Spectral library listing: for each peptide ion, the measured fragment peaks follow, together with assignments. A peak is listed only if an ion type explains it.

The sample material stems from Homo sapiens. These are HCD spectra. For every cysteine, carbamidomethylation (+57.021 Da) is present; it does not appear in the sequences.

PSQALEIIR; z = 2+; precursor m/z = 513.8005
157.10;31 <a2+>, 157.13;8 <int. AL-CO>, 158.09;24 <y1-NH3+>, 167.08;7 <b2-H2O+>, 175.12;95 <y1+>, 185.09;23 <b2+>
185.13;6 <int. AL>, 288.20;12 <y2+>, 295.14;22 <b3-H2O+>, 313.15;8 <b3+>, 384.19;8 <b4+>, 401.29;24 <y3+>
530.33;39 <y4+>, 643.41;55 <y5+>, 714.45;100 <y6+>, 824.51;12 <y7-H2O+>, 825.49;13 <y7-NH3+>, 842.51;50 <y7+>
911.53;9 <y8-H2O+>, 929.54;96 <y8+>
Certainty: confident

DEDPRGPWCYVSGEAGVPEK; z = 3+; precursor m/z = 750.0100
129.10;30 <y1-H2O+>, 130.09;10 <y1-NH3+>, 133.04;14 <Imm-C(cam)>, 136.08;67 <Imm-Y>, 147.11;24 <y1+>, 159.09;19 <Imm-W>
199.11;4 <int. PE-CO>, 217.08;12 <a2+>, 227.10;11 <int. PE>, 245.08;21 <b2+>, 258.14;4 <y2-H2O+>, 355.20;4 <y3-H2O+>
360.10;4 <b3+>, 373.21;100 <y3+>, 472.27;4 <y4+>, 529.29;9 <y5+>, 557.22;17 <b9++>, 594.31;8 <int. PRGPW>
600.33;10 <y6+>, 638.75;4 <b10++>, 754.34;9 <int. PRGPWC>, 786.40;20 <y8+>, 873.43;41 <y9+>, 944.95;4 <y17++>
972.50;11 <y10+>, 1113.44;11 <b9+>, 1276.51;10 <b10+>
Certainty: fairly confident

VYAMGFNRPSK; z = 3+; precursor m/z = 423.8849
120.08;9 <Imm-F>, 129.10;15 <y1-H2O+>, 130.09;7 <y1-NH3+>, 136.08;100 <Imm-Y>, 147.11;11 <y1+>, 175.09;18 <int. AM-CO>
203.08;5 <int. AM>, 207.11;19 <int. YA-CO>, 234.15;6 <y2+>, 235.11;9 <int. YA>, 235.14;37 <a2+>, 260.11;3 <int. AMG>
263.14;7 <b2+>, 271.15;1 <int. NR>, 313.19;2 <y3-H2O+>, 331.20;5 <y3+>, 403.22;11 <y7++>, 468.74;13 <y8++>
475.24;9 <int. GFNR>, 487.30;2 <y4+>, 504.26;10 <y9++>, 601.34;11 <y5+>, 748.41;6 <y6+>, 787.42;2 <y7-H2O+>
788.41;6 <y7-NH3+>, 805.43;52 <y7+>, 936.48;10 <y8+>
Certainty: confident

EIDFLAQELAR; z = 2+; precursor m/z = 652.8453
120.08;32 <Imm-F>, 158.09;1 <y1-NH3+>, 175.12;9 <y1+>, 215.14;43 <a2+>, 225.12;14 <b2-H2O+>, 233.16;3 <int. FL-CO>
235.11;8 <int. DF-CO>, 243.13;8 <b2+>, 246.16;8 <y2+>, 261.16;2 <int. FL>, 263.10;7 <int. DF>, 329.14;1 <int. AQE>
340.15;26 <b3-H2O+>, 358.16;12 <b3+>, 359.24;8 <y3+>, 376.19;6 <int. IDF>, 442.23;1 <int. LAQE>, 447.22;2 <int. DFLA>
470.27;1 <y4-H2O+>, 471.25;1 <y4-NH3+>, 477.23;5 <a4+>, 487.22;14 <b4-H2O+>, 488.28;13 <y4+>, 505.23;8 <b4+>
598.33;2 <y5-H2O+>, 599.32;4 <y5-NH3+>, 600.30;5 <b5-H2O+>, 616.34;30 <y5+>, 670.35;4 <y6-NH3+>, 687.38;100 <y6+>
783.44;2 <y7-NH3+>, 800.46;52 <y7+>, 947.53;24 <y8+>, 1044.55;1 <y9-H2O+>, 1045.53;2 <y9-NH3+>, 1062.56;54 <y9+>
Certainty: confident